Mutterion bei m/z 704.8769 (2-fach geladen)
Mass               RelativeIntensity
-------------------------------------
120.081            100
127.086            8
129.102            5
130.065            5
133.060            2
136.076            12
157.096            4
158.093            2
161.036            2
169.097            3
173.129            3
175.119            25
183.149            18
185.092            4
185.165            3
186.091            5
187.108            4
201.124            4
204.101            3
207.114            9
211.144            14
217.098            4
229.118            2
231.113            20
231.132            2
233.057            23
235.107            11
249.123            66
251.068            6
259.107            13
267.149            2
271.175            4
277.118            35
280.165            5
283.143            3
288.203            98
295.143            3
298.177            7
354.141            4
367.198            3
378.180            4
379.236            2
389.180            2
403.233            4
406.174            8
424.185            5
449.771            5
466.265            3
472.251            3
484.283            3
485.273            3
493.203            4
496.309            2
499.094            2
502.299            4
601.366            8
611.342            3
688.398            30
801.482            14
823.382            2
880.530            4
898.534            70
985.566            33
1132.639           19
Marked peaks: 120.081 -> immonium F, 157.096 -> int. SP-CO, 158.093 -> y(1)-NH3, 169.097 -> int. SV-H2O, 173.129 -> int. LS-CO, 175.119 -> y(1), 183.149 -> int. PL-CO, 185.092 -> int. SP, 187.108 -> int. SV, 201.124 -> int. LS, 207.114 -> int. FS-CO, 211.144 -> int. PL, 217.098 -> int. FS-H2O, 229.118 -> int. DI, 235.107 -> int. FS, 249.123 -> a(2), 259.107 -> b(2)-H2O, 267.149 -> int. FF-CO, 271.175 -> y(2)-NH3, 277.118 -> b(2), 280.165 -> int. SPL-H2O, 288.203 -> y(2), 295.143 -> int. FF, 298.177 -> int. SPL, 403.233 -> y(3), 406.174 -> b(3)-H2O, 424.185 -> b(3), 449.771 -> y(8) 2+, 484.283 -> y(4)-H2O, 485.273 -> y(4)-NH3, 493.203 -> b(4)-H2O, 496.309 -> int. PLSVV, 502.299 -> y(4), 601.366 -> y(5), 611.342 -> int. PLSVVD, 688.398 -> y(6), 801.482 -> y(7), 880.530 -> y(8)-H2O, 898.534 -> y(8), 985.566 -> y(9), 1132.639 -> y(10)
Suggested sequence: EFFSPLSVVDIR
Est. probability: 99%
Molecular formula: C66H101N15O19
Error: -0.4 ppm
Bonds covered: 10 of 11
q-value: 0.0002
Taxon: Salpingoeca rosetta
Measured neutral mass: 1407.739 Da

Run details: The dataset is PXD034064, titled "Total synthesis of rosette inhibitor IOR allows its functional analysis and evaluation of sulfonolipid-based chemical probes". The enzyme used for digestion was trypsin.